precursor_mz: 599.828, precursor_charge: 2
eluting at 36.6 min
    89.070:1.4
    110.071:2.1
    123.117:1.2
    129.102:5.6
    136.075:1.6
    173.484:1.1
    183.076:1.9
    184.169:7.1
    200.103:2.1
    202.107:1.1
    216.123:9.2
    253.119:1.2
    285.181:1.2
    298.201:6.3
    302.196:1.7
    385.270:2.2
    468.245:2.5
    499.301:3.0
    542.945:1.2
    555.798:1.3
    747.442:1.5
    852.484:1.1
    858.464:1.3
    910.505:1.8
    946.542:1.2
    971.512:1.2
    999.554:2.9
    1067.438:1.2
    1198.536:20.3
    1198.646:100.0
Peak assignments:
mz,ion
253.119,y2 +YA
852.484,y7
999.554,y8 +F
200.103,b2 +AQ
946.542,b8
555.798,y9-NH3^2
183.076,b2-NH3
1198.646,prec
136.075,imm(Y)
Sequence: AQFETKKLYA (90%)
Modified residues: none
Chemical formula: C56H87N13O16
Calculated monoisotopic mass: 1197.6394 Da
Cleavages seen: 3 of 9
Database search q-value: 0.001
From protein: Selenoprotein F (SELENOF, O60613)
Residues whose order the peaks leave open: A1-Q2, E4-L8, Y9-A10

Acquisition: The sample analysed here came from Homo sapiens. Sample details: run type: fraction series; strain: SK-N-MC expressing HLA-A*02:01; material: cells; health: Ewing sarcoma; treatment: untreated; extract: HLA class I peptides (bb7.2 immunoprecipitation); fraction: 5. The peptides went into the measurement without being digested by a protease. Data acquired on Orbitrap Fusion.